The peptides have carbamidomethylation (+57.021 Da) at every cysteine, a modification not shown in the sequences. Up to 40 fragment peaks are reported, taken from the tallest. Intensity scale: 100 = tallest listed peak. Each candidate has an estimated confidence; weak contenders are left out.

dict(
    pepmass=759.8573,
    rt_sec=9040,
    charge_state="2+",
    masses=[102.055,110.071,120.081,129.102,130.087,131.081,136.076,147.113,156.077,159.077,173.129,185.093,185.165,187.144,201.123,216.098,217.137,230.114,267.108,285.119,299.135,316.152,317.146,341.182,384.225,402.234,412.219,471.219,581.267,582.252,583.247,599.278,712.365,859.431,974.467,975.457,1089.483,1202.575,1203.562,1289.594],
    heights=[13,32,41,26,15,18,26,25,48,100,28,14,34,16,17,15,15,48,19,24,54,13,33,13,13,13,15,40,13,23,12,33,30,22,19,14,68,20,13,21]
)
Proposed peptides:
1. TGASIDDFIQSVEH (confidence 0.99)
Calculated mass: 1517.6998 Da; Precursor mass error: +0.2 ppm; Share of listed intensity explained: 76%; Taxon: Homo sapiens; Precursor neutral mass: 1517.700 Da
Peaks accounted for: 102.055 [imm(E)], 110.071 [imm(H)], 120.081 [imm(F)], 131.081 [a2], 156.077 [y1], 159.077 [b2], 173.129 [int. SI-CO], 201.123 [int. SI], 216.098 [int. QS], 230.114 [b3], 267.108 [y2-H2O], 285.119 [y2], 299.135 [b4-H2O], 316.152 [int. SID], 317.146 [b4], 412.219 [b5-H2O], 471.219 [y4], 581.267 [y5-H2O], 582.252 [y5-NH3], 599.278 [y5], 712.365 [y6], 859.431 [y7], 974.467 [y8], 1089.483 [y9], 1202.575 [y10], 1289.594 [y11]

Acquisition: The sample analysed here came from Homo sapiens. Experimental condition: method: Q Exactive, LC-MS/MS. The spectra were recorded with HCD fragmentation.